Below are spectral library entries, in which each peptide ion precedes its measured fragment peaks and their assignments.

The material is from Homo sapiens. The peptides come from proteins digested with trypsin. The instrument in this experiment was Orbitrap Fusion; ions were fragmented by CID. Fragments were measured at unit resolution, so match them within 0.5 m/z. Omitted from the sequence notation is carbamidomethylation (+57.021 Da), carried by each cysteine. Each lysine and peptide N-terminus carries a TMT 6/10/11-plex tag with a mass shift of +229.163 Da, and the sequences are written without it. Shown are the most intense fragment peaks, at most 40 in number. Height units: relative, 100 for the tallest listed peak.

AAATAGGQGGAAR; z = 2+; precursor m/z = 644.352
230.13 23
301.20 21 b(1)
372.24 23 b(2)
443.36 19 b(3)
457.57 11
458.26 15
530.18 21
544.29 23 b(4)
572.76 11
580.32 11
603.12 13
608.25 16
609.02 12
612.80 29
613.97 14
615.43 26 b(5)
616.42 12
617.42 13
622.52 49
623.64 21
624.43 33
626.21 100
627.02 88
629.74 15
635.65 89 precursor-H2O²⁺
673.43 22 y(8)
744.41 28 y(9)
845.50 36 y(10)
916.50 29 y(11)
987.53 38 y(12)
988.55 28 y(12) iso1
1058.64 13
1113.65 18 b(12)
1114.57 14 b(12) iso1
1129.65 19
1130.60 36
1131.61 31
1132.63 21
1133.53 36
1134.63 14
Confidence: firm

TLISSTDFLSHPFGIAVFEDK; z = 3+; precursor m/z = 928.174
602.42 22 y(3)-H2O
676.55 27 y(10)²⁺
707.64 29 b(11)-H2O²⁺
716.62 27 b(11)²⁺
767.45 51 y(4)
866.65 48 y(5)
871.94 71
872.90 84
887.49 25
902.52 35
903.46 84
906.19 38
937.48 22 y(6)
938.45 21
947.65 34 b(7)
953.48 44
959.39 24 b(16)²⁺
972.72 35
976.05 26 y(15)²⁺
990.29 65
993.24 46
998.89 24
1003.68 71
1008.91 49 b(17)²⁺
1026.80 42 y(16)²⁺
1034.47 58
1055.45 26
1073.55 25
1094.63 23 b(8)
1095.70 21
1114.02 23 y(18)²⁺
1148.01 35
1171.08 31
1178.70 21
1207.47 20
1294.73 32 b(10)
1308.31 38
1351.84 100 y(10)
1352.96 46 y(10) iso1
1432.05 24
Confidence: firm

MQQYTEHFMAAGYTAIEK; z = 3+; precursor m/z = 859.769
376.33 21 y(1)
505.31 29 y(2)
574.53 29 b(7)²⁺
618.44 39 y(3)
619.40 15 y(3) iso1
648.07 56 b(8)²⁺
689.45 36 y(4)
690.49 11 y(4) iso1
713.56 55 b(9)²⁺
749.09 92 b(10)²⁺
749.98 17
784.59 100 y(12)²⁺ or b(11)²⁺
785.55 22
790.55 45 y(5)
791.51 20 y(5) iso1
813.17 73 b(12)²⁺
813.92 16
828.48 34
880.69 39
881.54 11
894.75 42 b(13)²⁺
895.56 11
936.19 49
937.07 14
945.22 49 b(14)²⁺
946.07 11
953.58 26 y(6)
971.63 46 b(15)-H2O²⁺
972.53 16
980.74 43 b(15)²⁺
981.62 14
1010.59 64 y(7)
1011.62 33 y(7) iso1
1037.21 57 b(16)²⁺
1038.16 21
1081.71 25 y(8)
1082.67 14 y(8) iso1
1101.80 34 b(17)²⁺
1102.66 18
1152.67 14 y(9)
Confidence: firm